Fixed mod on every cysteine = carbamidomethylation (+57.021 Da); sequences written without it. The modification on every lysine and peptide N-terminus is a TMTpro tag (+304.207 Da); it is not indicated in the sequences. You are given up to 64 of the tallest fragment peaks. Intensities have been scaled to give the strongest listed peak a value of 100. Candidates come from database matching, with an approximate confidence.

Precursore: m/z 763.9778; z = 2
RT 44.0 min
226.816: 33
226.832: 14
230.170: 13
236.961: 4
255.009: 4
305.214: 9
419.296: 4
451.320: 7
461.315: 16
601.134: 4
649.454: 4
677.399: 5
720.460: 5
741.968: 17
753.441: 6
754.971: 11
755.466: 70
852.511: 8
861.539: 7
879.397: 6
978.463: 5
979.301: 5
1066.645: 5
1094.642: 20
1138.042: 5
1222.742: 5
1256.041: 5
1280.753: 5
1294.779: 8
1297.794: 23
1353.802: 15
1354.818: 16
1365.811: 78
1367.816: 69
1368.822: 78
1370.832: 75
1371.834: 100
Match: RLTVSTGGK
Certainty: firm, 99%
Molecular formula: C54[13C]14H121N15[15N]4O19 | Calculated monoisotopic mass: 1525.9437 Da | Precursor error: -1.8 ppm | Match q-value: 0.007 | Organism: Bdellovibrio bacteriovorus | Order taken from the database: L2-T3, T6-G8
Labelled peaks:
* 305.214 = cleaved tag
* 451.320 = y1+
* 461.315 = b1+
* 753.441 = y5+
* 754.971 = parent-H2O++
* 755.466 = parent-NH3++
* 852.511 = y6+
* 861.539 = b5+
* 1066.645 = y8+

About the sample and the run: Organism(s): Bdellovibrio bacteriovorus HD100. Sample conditions: strain: HD100 and K-12 MG1655; material: cell pellet; genotype: wild type; medium: Ca/HEPES buffer. The peptides result from digestion with trypsin. Instrument of acquisition: Orbitrap Fusion Lumos.